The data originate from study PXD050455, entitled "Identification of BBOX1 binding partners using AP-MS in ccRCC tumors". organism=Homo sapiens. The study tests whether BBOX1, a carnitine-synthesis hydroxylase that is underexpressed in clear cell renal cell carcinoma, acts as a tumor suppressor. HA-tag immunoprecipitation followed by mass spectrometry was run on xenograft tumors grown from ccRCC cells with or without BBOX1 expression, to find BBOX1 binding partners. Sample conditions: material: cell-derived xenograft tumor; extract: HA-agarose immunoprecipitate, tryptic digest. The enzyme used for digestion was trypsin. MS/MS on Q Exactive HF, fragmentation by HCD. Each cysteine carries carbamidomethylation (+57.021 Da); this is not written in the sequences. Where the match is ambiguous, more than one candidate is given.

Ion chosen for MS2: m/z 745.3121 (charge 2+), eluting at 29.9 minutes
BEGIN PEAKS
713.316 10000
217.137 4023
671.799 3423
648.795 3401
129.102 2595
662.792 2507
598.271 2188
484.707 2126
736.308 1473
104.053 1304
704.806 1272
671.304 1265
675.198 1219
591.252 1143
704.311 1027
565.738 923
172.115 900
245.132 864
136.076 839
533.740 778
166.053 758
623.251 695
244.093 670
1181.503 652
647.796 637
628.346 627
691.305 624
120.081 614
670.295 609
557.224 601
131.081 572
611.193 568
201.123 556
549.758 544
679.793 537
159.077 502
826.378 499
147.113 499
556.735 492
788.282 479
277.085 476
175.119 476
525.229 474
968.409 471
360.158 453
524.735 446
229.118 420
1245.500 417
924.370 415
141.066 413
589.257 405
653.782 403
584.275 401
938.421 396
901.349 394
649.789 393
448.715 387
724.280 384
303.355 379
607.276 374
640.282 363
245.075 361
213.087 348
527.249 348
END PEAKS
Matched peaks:
- y1+ +M[Oxidation], 166.053
- y5+, 675.198
- y6+ +L, 788.282
- y10+, 1245.500
- b2+ +ML, 245.132
- b3+ +D, 360.158
- b5+ +QT, 589.257
- b8+ +LLD[Cation:Ca], 968.409
- y2-H2O+, 277.085
- y6-CH4SO+, 724.280
- y10-CH4SO+, 1181.503
- a2+, 217.137
- parent-CH4SO++, 713.316
- parent-H2O++, 736.308
- imm M, 104.053
First choice: MLDQTLLDLNEM[Oxidation] with a calcium ion in place of two protons (+37.947 Da); the site is not settled (0.75)
Precursor neutral mass: 1488.610 Da